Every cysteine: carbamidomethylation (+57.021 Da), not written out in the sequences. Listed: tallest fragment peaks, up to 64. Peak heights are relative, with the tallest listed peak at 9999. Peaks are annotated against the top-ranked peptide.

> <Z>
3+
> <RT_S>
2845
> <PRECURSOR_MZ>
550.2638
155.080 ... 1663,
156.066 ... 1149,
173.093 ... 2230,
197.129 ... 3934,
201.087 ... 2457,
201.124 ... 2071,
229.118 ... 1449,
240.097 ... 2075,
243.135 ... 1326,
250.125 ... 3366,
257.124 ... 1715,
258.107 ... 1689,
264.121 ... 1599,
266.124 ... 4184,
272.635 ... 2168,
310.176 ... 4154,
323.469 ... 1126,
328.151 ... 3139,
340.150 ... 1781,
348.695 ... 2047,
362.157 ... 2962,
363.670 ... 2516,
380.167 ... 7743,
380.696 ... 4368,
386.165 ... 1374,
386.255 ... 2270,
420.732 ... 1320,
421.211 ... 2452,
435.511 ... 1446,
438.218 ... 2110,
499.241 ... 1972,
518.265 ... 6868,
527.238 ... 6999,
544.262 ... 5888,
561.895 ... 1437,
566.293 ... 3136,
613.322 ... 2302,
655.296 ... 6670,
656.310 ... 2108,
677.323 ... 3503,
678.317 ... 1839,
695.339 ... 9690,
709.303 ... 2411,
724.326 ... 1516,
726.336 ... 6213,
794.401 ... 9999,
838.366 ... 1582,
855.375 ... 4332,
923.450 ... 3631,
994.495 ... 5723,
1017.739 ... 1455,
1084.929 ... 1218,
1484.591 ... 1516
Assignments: 310.176 y2, 566.293 y4, 695.339 y5, 794.401 y6, 923.450 y7, 994.495 y8, 266.124 b2, 380.167 b3, 527.238 b4, 264.121 b4(2+), 655.296 b5, 328.151 b5(2+), 726.336 b6, 363.670 b6(2+), 855.375 b7, 421.211 y3-NH3, 677.323 y5-H2O, 678.317 y5-NH3, 362.157 b3-H2O, 709.303 b6-NH3, 499.241 a4, 544.262 p-H2O(3+), 173.093 AE-CO internal, 201.087 AE internal, 201.124 EV-CO internal, 229.118 EV internal, 240.097 EQ-H2O internal, 257.124 QQ internal, 258.107 EQ internal, 386.165 EQQ internal
Peptide candidates:
- HQNFQAEVEQQYK (confidence 99%)
PTMs: none
Theoretical neutral mass: 1647.7641 Da
Precursor error: +3.3 ppm
Share of listed intensity explained: 70%
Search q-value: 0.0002
Species: Ramazzottius varieornatus

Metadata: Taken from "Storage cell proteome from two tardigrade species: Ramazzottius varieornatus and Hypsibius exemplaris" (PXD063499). Species in the dataset: Ramazzottius varieornatus and Hypsibius exemplaris. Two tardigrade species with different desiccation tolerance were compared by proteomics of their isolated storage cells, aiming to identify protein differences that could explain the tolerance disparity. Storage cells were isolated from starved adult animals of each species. Conditions of this sample: material: storage cells; treatment: starved 48 h. The digest was prepared with trypsin. These are HCD spectra acquired on Orbitrap Exploris 480.